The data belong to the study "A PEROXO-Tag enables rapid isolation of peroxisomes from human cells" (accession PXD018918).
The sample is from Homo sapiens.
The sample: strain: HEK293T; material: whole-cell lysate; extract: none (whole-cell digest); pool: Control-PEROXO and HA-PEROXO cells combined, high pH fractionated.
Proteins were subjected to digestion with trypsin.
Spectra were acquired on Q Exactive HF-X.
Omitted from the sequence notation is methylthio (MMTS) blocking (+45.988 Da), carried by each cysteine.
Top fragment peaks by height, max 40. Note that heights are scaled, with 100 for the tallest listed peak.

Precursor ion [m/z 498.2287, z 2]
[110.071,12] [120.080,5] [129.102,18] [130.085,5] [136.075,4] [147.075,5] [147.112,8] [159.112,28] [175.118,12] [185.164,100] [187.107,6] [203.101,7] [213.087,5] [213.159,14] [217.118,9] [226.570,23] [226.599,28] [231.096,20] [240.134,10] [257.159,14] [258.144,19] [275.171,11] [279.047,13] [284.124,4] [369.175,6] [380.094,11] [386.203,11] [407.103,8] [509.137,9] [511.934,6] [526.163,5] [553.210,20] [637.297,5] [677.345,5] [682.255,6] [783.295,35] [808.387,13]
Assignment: LVTECEQK - firm
Chemical formula: C40H70N10O15S2
Calculated mass: 994.4464 Da
Share of listed intensity explained: 64%
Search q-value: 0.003
Protein match: GA-binding protein alpha chain (GABPA, Q06546)
Residues: 417-424
Protein's organism: Homo sapiens
Order taken from the database: L1-V2, C5-E6
Assigned peaks:
m/z 129.102: y1-H2O
m/z 130.085: y1-NH3
m/z 147.112: y1
m/z 185.164: a2
m/z 203.101: internal-TE-CO
m/z 213.087: internal-TE-H2O
m/z 213.159: b2
m/z 231.096: internal-TE
m/z 257.159: y2-H2O
m/z 258.144: y2-NH3
m/z 275.171: y2
m/z 279.047: internal-EC
m/z 380.094: internal-TEC
m/z 386.203: y3-H2O
m/z 407.103: internal-CEQ
m/z 509.137: internal-TECE
m/z 553.210: y4
m/z 682.255: y5
m/z 783.295: y6